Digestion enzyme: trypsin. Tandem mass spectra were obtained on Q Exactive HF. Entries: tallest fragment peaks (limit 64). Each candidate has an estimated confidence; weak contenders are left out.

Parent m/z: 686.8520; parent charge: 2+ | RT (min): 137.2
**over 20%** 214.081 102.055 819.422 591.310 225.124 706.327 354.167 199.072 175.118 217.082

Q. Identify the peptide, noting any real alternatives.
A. [Gln->pyro-Glu]-QLESLLDSLSER (prob. 0.99)

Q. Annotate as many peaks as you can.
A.
102.055	Imm-E
175.118	y1
199.072	internal-ES-H2O
217.082	internal-ES
225.124	b2
354.167	b3
591.310	y5
819.422	y7